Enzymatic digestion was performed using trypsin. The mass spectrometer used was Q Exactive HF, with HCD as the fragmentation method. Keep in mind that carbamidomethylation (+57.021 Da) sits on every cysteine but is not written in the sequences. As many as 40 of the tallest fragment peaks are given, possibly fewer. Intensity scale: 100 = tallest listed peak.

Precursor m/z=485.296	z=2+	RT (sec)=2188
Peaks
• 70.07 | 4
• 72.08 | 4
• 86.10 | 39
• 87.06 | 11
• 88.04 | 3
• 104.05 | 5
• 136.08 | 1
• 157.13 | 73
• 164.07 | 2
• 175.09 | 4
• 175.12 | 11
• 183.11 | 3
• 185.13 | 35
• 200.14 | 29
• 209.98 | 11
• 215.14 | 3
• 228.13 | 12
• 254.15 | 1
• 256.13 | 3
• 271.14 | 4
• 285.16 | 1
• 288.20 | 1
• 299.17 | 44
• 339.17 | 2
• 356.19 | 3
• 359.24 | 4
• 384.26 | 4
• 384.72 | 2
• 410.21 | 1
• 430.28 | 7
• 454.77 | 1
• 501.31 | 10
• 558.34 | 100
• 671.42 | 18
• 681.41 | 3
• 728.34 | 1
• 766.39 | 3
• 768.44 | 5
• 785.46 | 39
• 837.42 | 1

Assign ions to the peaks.
y6 = 558.34, a2 = 157.13, b3 = 299.17, y8 = 785.46, imm(L/I) = 86.10, b2 = 185.13, int IN-28 = 200.14, y7 = 671.42, int IN = 228.13, y1 = 175.12, imm(N) = 87.06, y5 = 501.31, y4 = 430.28, y8-17 = 768.44, int GAAA = 271.14, y3 = 359.24, int NIGA = 356.19, y8-17^2 = 384.72, int NIG = 285.16, y2 = 288.20

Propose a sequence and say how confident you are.
* AINIGAAAIR, confident, 99%

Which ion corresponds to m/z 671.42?
The peak at m/z 671.42 comes from y7, that is, the last 7 residues (IGAAAIR), charge 1+.

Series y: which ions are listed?
y1, y2, y3, y4, y5, y6, y7 and y8.

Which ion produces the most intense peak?
The ion y6 gives the peak at m/z 558.34; it corresponds to the last 6 residues (GAAAIR), charge 1+.

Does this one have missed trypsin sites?
No.